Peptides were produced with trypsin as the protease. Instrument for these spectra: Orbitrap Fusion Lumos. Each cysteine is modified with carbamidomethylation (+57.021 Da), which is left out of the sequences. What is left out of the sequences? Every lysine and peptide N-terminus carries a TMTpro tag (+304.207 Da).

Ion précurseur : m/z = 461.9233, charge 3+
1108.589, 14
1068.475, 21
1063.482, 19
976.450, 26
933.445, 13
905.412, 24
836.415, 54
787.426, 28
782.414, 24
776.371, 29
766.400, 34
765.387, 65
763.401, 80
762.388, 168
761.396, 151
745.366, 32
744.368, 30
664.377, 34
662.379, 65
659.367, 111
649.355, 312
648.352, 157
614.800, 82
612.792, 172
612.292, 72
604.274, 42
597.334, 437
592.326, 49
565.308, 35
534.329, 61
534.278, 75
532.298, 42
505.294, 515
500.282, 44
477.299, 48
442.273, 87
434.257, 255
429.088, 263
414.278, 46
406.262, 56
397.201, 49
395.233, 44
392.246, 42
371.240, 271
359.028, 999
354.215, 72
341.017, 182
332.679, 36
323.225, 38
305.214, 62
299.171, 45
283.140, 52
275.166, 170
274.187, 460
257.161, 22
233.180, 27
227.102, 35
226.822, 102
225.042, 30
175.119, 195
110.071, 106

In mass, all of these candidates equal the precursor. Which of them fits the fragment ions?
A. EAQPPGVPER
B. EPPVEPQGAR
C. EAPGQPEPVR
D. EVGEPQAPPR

Select C (EAPGQPEPVR). How many b and y ions match? 4 for A, 2 for B, 11 for C and 2 for D.

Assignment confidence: secure, 99%
What each peak is: {"y1": 175.119, "y2": 274.187, "y3": 371.240, "y4": 500.282, "y5": 597.334, "y5 2+": 299.171, "y7": 782.414, "b1": 434.257, "b2": 505.294, "b4": 659.367, "b5": 787.426, "y2-NH3": 257.161, "y3-NH3": 354.215, "y7-NH3": 765.387, "a1": 406.262, "a2": 477.299, "internal PGQ": 283.140, "tag ion": 305.214}